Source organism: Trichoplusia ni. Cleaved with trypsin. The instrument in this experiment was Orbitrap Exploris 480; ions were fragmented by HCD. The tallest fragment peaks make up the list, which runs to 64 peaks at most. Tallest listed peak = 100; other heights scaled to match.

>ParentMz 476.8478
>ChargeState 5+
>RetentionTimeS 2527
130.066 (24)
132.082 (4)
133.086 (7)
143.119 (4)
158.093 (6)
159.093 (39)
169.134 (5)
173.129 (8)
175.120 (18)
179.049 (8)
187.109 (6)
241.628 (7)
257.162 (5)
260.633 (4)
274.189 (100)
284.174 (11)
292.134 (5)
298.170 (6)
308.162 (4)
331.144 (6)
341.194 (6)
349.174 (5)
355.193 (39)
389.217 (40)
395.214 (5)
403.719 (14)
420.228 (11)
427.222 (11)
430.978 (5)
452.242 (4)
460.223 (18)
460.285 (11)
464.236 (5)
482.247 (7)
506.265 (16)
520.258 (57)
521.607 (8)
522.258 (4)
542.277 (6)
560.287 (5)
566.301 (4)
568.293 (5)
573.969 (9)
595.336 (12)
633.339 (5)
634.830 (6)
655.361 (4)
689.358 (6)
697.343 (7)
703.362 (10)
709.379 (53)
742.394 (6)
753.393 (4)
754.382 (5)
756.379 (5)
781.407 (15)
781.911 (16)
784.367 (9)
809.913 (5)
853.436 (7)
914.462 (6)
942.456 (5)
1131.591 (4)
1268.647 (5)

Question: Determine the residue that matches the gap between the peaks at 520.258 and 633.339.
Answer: The interval measures 113.081 and matches leucine or isoleucine (L/I), residue mass 113.084.

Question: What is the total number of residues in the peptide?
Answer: Peptide length = 20 residues.

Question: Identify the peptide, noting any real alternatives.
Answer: TRHSLNPPVEHHVGWIMDVR (confidence 99%)

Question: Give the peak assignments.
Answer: y1-NH3 (158.09), imm W (159.09), y1 (175.12), b4²⁺ (241.63), y2-NH3 (257.16), y4²⁺ (260.63), y2 (274.19), b5²⁺ (298.17), b6²⁺ (355.19), y3 (389.22), b3 (395.21), b7²⁺ (403.72), b8²⁺ (452.24), y11³⁺ (460.22), b4-H2O (464.24), b4 (482.25), y4 (520.26), int PPVEH (560.29), b10²⁺ (566.30), b5 (595.34), y5 (633.34), b11²⁺ (634.83), int PPVEHH (697.34), b12²⁺ (703.36), b6 (709.38), b14²⁺ (781.41), b14²⁺ M+1 (781.91), b10 (1131.59), b11 (1268.65)